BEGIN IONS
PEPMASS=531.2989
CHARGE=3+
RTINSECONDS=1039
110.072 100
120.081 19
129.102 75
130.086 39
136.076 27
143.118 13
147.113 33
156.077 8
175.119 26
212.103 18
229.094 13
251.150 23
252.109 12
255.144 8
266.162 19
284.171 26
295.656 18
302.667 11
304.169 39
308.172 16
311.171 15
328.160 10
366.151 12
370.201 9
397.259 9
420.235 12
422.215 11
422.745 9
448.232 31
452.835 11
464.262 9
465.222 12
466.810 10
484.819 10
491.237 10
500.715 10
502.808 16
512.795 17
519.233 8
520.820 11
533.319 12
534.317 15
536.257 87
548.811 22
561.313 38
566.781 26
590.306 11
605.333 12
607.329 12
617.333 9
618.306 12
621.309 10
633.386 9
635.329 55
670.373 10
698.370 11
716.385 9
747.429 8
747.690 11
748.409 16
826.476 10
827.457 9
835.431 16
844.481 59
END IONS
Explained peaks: 147.11 y1 +K, 284.17 y2 +H, 397.26 y3 +L, 534.32 y4 +H, 633.39 y5 +V, 747.43 y6 +N, 844.48 y7 +P, 422.75 y7(2+), 308.17 b3 +VAH, 422.22 b4 +N, 536.26 b5 +N, 635.33 b6 +V, 748.41 b7 +L, 129.10 y1-H2O, 130.09 y1-NH3, 266.16 y2-H2O, 519.23 b5-NH3, 618.31 b6-NH3, 827.46 b8-H2O, 143.12 a2, 607.33 a6, 212.10 PN internal, 229.09 NN internal, 251.15 HL internal, 252.11 HN internal, 311.17 PNV internal, 328.16 NNV internal, 366.15 HNN internal, 448.23 PNVH internal, 464.26 NVHL internal, 465.22 HNNV internal, 561.31 PNVHL internal, 698.37 PNVHLH internal, 110.07 H immonium
Assignment: VAHNNVLPNVHLHK (0.99)
Theoretical neutral mass: 1590.8743 Da
Precursor error: +0.4 ppm
Matched intensity: 66%
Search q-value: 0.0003
Residues the ladder does not order: V1-H3

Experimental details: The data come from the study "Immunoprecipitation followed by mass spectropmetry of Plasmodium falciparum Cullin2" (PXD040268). The specimen is from Plasmodium falciparum 3D7. Experimental condition: material: asexual blood-stage parasites (saponin-isolated); genotype: PfCullin-2-cDDHA knock-in (HA-tagged); treatment: bait PfCullin-2-HA; extract: anti-HA immunoprecipitate. Peptides were produced with trypsin as the protease. Fragmentation by HCD; spectra measured on Q Exactive HF.